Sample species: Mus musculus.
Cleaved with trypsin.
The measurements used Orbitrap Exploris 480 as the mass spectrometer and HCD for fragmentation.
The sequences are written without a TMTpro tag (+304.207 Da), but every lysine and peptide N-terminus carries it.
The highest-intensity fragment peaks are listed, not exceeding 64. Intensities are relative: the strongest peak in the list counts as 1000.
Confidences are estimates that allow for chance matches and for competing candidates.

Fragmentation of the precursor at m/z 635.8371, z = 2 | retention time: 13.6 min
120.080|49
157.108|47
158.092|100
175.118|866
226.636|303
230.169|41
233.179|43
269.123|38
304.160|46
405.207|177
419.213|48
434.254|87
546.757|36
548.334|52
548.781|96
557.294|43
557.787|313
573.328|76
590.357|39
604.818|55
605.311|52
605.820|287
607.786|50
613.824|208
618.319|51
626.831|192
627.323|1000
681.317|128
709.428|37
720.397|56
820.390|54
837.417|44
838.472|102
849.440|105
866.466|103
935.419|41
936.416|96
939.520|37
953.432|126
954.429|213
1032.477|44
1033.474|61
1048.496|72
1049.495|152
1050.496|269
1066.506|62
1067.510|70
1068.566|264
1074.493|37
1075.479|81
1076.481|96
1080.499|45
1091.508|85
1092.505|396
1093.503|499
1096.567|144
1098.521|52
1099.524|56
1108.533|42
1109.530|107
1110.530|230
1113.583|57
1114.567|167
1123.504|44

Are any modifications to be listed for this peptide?
The answer is no.

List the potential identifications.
{"ERFETER": "98%"}

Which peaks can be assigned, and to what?
Imm-F	120.080
y1-H2O	157.108
y1-NH3	158.092
y1	175.118
y2	304.160
y3	405.207
y6^2	419.213
b1	434.254
b6^2	548.781
b2-NH3	573.328
b2	590.357
parent-H2O^2	626.831
parent-NH3^2	627.323
y5	681.317
a3	709.428
b3-NH3	720.397
y6-NH3	820.390
y6	837.417
a4	838.472
b4-NH3	849.440
b4	866.466

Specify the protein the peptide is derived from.
Isoform 5 of LIM domain-binding protein 3 (Ldb3, Q9JKS4-5), residues 297 to 303.